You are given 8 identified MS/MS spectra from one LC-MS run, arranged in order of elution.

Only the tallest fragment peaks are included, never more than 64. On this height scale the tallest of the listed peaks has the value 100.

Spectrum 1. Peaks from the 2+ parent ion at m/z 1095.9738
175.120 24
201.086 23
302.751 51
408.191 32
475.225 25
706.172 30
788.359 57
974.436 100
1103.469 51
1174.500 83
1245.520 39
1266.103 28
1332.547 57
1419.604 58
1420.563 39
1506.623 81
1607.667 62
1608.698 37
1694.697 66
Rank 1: AEAGPASTSSSAAEGEGAGGAGGGER (90%)
Elemental formula: C84H135N29O40
Bonds covered: 11 of 25
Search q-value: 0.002
Taxon: Chlamydomonas reinhardtii
Labelled peaks: 175.120 y1 +R, 475.225 y5, 788.359 y10, 974.436 y12 +GE, 1103.469 y13 +E, 1174.500 y14 +A, 1419.604 y17 +SSA, 1506.623 y18 +S, 1607.667 y19 +T, 1694.697 y20 +S, 201.086 b2 +AE, 408.191 b5-H2O

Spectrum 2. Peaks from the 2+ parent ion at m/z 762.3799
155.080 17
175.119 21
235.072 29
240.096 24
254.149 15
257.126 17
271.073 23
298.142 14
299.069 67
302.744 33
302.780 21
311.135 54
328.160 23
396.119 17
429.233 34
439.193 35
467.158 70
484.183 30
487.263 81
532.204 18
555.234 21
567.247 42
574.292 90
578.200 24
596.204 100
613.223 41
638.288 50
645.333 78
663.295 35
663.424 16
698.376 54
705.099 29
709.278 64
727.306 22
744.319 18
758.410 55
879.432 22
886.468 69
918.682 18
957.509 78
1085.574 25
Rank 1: [Gln->pyro-Glu]-QAQQQAQLASPSQR (99%)
Elemental formula: C62H102N22O23
Bonds covered: 9 of 13
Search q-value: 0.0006
Taxon: Chlamydomonas reinhardtii
Labelled peaks: 175.119 y1 +R, 487.263 y4 +PSQ, 574.292 y5 +S, 645.333 y6 +A, 758.410 y7 +L, 886.468 y8 +Q, 957.509 y9 +A, 1085.574 y10 +Q, 311.135 b3 +[Gln->pyro-Glu]-QAQ, 439.193 b4 +Q, 567.247 b5 +Q, 638.288 b6 +A, 879.432 b8 +QL, 155.080 a2, 328.160 internal AQQ

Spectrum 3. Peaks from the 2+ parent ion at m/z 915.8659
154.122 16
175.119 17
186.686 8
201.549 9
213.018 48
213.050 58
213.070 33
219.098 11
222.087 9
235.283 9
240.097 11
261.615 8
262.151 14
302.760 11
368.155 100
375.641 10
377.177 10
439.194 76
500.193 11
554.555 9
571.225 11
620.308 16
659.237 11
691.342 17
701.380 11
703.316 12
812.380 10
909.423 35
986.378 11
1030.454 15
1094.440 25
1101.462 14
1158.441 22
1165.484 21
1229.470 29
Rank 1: [Gln->pyro-Glu]-QQQAYAGDSLM[Oxidation]M[Oxidation]DDSR (99%)
Elemental formula: C72H111N21O31S2
Bonds covered: 9 of 15
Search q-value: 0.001
Taxon: Chlamydomonas reinhardtii
Labelled peaks: 175.119 y1 +R, 262.151 y2 +S, 377.177 y3 +D, 986.378 y8, 1158.441 y10 +GD, 1229.470 y11 +A, 240.097 b2 +[Gln->pyro-Glu]-QQ, 368.155 b3 +Q, 439.194 b4 +A, 1094.440 y10-CH4SO, 1165.484 y11-CH4SO, 222.087 b2-H2O

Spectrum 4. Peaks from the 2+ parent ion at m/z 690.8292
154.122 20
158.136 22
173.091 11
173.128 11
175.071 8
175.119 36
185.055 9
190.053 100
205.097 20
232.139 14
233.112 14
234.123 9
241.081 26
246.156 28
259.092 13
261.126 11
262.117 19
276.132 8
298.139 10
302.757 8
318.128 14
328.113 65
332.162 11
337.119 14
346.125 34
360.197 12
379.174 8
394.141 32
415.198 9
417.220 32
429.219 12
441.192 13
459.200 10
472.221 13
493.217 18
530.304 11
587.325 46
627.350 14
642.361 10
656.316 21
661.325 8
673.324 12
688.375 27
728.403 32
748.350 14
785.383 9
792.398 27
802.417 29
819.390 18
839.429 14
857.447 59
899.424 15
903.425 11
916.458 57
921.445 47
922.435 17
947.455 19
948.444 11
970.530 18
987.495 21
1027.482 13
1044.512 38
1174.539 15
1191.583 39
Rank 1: [Acetyl]-M[Oxidation]FGANNTGLGGGAR (90%)
Elemental formula: C56H89N19O20S
Bonds covered: 12 of 13
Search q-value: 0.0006
Taxon: Chlamydomonas reinhardtii
Labelled peaks: 175.119 y1 +R, 246.156 y2 +A, 360.197 y4 +GG, 417.220 y5 +G, 530.304 y6 +L, 587.325 y7 +G, 688.375 y8 +T, 802.417 y9 +N, 916.458 y10 +N, 987.495 y11 +A, 1044.512 y12 +G, 1191.583 y13 +F, 190.053 b1 +[Acetyl]-M[Oxidation], 337.119 b2 +F, 394.141 b3 +G, 785.383 y9-NH3, 899.424 y10-NH3, 1027.482 y12-NH3, 205.097 internal FG, 276.132 internal FGA

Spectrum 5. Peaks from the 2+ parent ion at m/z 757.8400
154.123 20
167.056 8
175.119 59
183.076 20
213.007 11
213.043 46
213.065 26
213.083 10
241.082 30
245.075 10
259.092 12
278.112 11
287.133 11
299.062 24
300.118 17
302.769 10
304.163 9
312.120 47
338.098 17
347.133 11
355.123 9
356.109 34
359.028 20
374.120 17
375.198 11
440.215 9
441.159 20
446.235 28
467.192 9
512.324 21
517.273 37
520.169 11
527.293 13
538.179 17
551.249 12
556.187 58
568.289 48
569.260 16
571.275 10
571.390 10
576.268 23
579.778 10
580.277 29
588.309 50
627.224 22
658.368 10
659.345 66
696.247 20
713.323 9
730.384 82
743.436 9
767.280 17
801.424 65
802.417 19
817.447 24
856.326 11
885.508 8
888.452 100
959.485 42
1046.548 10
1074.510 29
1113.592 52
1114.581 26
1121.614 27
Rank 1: [Gln->pyro-Glu]-QAEEDASAAAAAAAER (99%)
Elemental formula: C60H95N19O27
Bonds covered: 14 of 15
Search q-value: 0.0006
Taxon: Chlamydomonas reinhardtii
Labelled peaks: 175.119 y1 +R, 304.163 y2 +E, 375.198 y3 +A, 446.235 y4 +A, 517.273 y5 +A, 588.309 y6 +A, 659.345 y7 +A, 730.384 y8 +A, 801.424 y9 +A, 888.452 y10 +S, 959.485 y11 +A, 1074.510 y12 +D, 183.076 b2 +[Gln->pyro-Glu]-QA, 312.120 b3 +E, 441.159 b4 +E, 556.187 b5 +D, 627.224 b6 +A, 856.326 b9 +SAA, 287.133 y2-NH3, 571.275 y6-NH3, 538.179 b5-H2O, 696.247 b7-H2O, 767.280 b8-H2O, 241.082 internal EE-H2O, 245.075 internal ED, 259.092 internal EE, 356.109 internal EED-H2O, 374.120 internal EED

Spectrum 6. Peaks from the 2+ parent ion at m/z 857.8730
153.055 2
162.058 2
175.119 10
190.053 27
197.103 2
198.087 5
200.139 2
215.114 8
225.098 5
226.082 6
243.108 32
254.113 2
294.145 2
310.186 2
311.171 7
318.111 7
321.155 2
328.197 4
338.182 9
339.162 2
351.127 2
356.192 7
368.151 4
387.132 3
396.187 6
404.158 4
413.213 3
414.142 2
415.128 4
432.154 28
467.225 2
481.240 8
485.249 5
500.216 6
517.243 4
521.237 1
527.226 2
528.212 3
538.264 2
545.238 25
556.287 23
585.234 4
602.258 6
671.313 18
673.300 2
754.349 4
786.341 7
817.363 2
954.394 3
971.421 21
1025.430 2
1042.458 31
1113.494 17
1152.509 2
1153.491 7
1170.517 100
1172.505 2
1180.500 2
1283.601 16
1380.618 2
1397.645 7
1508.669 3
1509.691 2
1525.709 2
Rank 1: [Acetyl]-M[Oxidation]QNIGAANADDAFYR (99%)
Elemental formula: C72H107N21O26S
Bonds covered: 13 of 14
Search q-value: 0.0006
Taxon: Chlamydomonas reinhardtii
Labelled peaks: 175.119 y1 +R, 338.182 y2 +Y, 485.249 y3 +F, 556.287 y4 +A, 671.313 y5 +D, 786.341 y6 +D, 971.421 y8 +NA, 1042.458 y9 +A, 1113.494 y10 +A, 1170.517 y11 +G, 1283.601 y12 +I, 1397.645 y13 +N, 1525.709 y14 +Q, 190.053 b1 +[Acetyl]-M[Oxidation], 318.111 b2 +Q, 432.154 b3 +N, 545.238 b4 +I, 602.258 b5 +G, 673.300 b6 +A, 321.155 y2-NH3, 954.394 y8-NH3, 1025.430 y9-NH3, 1152.509 y11-H2O, 1153.491 y11-NH3, 1380.618 y13-NH3, 1508.669 y14-NH3, 754.349 y14-H2O^2+, 254.113 b2-CH4SO, 414.142 b3-H2O, 415.128 b3-NH3, 481.240 b4-CH4SO, 527.226 b4-H2O, 528.212 b4-NH3, 538.264 b5-CH4SO, 585.234 b5-NH3, 162.058 a1, 404.158 a3, 517.243 a4, 215.114 internal QN-CO, 243.108 internal QN, 356.192 internal QNI, 413.213 internal QNIG

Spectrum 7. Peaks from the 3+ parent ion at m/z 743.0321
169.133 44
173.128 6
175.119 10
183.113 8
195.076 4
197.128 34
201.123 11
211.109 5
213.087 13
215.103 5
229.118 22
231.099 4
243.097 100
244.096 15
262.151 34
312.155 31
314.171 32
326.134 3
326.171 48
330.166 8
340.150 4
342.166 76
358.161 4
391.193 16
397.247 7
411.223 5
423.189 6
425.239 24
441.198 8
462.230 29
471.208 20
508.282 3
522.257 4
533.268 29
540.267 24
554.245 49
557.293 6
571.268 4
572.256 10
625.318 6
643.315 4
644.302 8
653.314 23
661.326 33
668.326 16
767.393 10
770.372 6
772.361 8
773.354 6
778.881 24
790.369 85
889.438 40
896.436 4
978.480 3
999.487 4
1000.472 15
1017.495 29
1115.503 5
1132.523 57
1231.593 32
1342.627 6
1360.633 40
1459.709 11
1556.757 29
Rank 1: [Acetyl]-AEVETVPVEVDQVEQAAESR (99%)
Elemental formula: C93H151N25O38
Bonds covered: 18 of 19
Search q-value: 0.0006
Taxon: Chlamydomonas reinhardtii
Labelled peaks: 175.119 y1 +R, 262.151 y2 +S, 391.193 y3 +E, 462.230 y4 +A, 533.268 y5 +A, 661.326 y6 +Q, 790.369 y7 +E, 889.438 y8 +V, 1017.495 y9 +Q, 1132.523 y10 +D, 1231.593 y11 +V, 1360.633 y12 +E, 1459.709 y13 +V, 1556.757 y14 +P, 778.881 y14^2+, 243.097 b2 +[Acetyl]-AE, 342.166 b3 +V, 471.208 b4 +E, 572.256 b5 +T, 643.315 y6-H2O, 644.302 y6-NH3, 772.361 y7-H2O, 999.487 y9-H2O, 1000.472 y9-NH3, 1115.503 y10-NH3, 1342.627 y12-H2O, 770.372 y14-NH3^2+, 554.245 b5-H2O, 653.314 b6-H2O, 978.480 b9-H2O, 215.103 a2, 314.171 a3, 169.133 internal VP-CO, 173.128 internal TV-CO, 183.113 internal TV-H2O, 197.128 internal VP, 201.123 internal TV, 211.109 internal EV-H2O, 213.087 internal ET-H2O, 229.118 internal EV, 231.099 internal ET, 312.155 internal VET-H2O, 326.171 internal PVE, 330.166 internal VET, 340.150 internal EVE-H2O, 358.161 internal EVE, 397.247 internal TVPV, 425.239 internal VPVE, 540.267 internal PVEVD, 668.326 internal PVEVDQ

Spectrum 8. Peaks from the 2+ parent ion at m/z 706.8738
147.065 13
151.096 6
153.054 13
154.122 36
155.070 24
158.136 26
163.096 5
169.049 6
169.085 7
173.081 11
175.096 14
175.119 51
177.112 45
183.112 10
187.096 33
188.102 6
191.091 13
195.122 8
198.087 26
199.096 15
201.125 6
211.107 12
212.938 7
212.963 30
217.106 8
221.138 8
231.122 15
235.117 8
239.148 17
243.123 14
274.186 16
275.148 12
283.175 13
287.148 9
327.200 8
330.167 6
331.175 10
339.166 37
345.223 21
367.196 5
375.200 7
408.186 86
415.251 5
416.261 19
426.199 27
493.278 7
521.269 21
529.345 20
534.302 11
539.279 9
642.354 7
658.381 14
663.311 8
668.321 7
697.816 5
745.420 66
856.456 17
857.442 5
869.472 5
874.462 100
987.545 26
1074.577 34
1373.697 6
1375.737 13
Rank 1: [Gln->pyro-Glu]-QVQSLESELAAVR (99%)
Elemental formula: C60H101N17O22
Bonds covered: 11 of 12
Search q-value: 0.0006
Taxon: Chlamydomonas reinhardtii
Labelled peaks: 175.119 y1 +R, 274.186 y2 +V, 345.223 y3 +A, 416.261 y4 +A, 529.345 y5 +L, 658.381 y6 +E, 745.420 y7 +S, 874.462 y8 +E, 987.545 y9 +L, 1074.577 y10 +S, 211.107 b2 +[Gln->pyro-Glu]-QV, 339.166 b3 +Q, 426.199 b4 +S, 539.279 b5 +L, 668.321 b6 +E, 856.456 y8-H2O, 857.442 y8-NH3, 642.354 y12-H2O^2+, 408.186 b4-H2O, 521.269 b5-H2O, 183.112 a2, 201.125 internal SL, 330.167 internal SLE

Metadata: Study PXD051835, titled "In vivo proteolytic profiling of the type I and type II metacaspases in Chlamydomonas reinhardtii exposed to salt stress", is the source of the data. The sample was obtained from Chlamydomonas reinhardtii. The study maps in vivo protease substrates of the two metacaspases (type I and type II) of the green alga Chlamydomonas reinhardtii under standard conditions and salt stress. Wild type and each metacaspase mutant were differentially labelled at protein N-termini, mixed 1:1, and N-terminal peptides enriched, giving four mixed samples (two mutants by two conditions). The sample: material: cells; extract: N-terminal peptides enriched by strong cation exchange; mix: wild type (light label) and metacaspase mutant (heavy label). The sample was digested using trypsin. MS2 spectra: HCD, acquired on Q Exactive HF.